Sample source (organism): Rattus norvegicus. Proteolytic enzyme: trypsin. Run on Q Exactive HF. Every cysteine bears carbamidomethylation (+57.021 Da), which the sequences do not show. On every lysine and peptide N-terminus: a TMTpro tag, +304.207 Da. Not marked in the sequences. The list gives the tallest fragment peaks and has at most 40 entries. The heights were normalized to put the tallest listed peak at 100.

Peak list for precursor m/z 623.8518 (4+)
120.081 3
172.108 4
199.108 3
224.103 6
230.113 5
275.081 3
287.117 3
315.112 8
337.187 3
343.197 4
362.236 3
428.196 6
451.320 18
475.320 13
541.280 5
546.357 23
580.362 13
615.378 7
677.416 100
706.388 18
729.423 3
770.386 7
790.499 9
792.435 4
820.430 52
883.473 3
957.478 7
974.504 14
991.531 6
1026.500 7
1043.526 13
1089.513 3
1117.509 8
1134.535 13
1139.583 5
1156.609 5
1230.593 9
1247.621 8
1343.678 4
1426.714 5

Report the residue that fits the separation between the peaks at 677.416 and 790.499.
Delta = 113.083; match: leucine or isoleucine (L/I) (residue mass 113.084).

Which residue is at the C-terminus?
Lysine (K).

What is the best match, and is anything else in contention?
GLACNPGCIITQILPEK
Match probability: 99%
Competing matches: none

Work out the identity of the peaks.
int(TQ) = 230.113, int(CN) = 275.081, int(PGC) = 315.112, int(ITQ) = 343.197, b1 = 362.236, int(PGCI) = 428.196, y1 = 451.320, b2 = 475.320, int(PGCII) = 541.280, b3 = 546.357, y2 = 580.362, y3 = 677.416, b4 = 706.388, y4 = 790.499, a5 = 792.435, b5 = 820.430, b7-NH3 = 957.478, b7 = 974.504, b8-NH3 = 1117.509, b8 = 1134.535, b9-NH3 = 1230.593, b9 = 1247.621, b10-NH3 = 1343.678

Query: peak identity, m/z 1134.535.
The peak at m/z 1134.535 is the ion b8, which here means the first 8 residues (GLACNPGC), charge 1+.

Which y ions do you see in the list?
y1, y2, y3 and y4.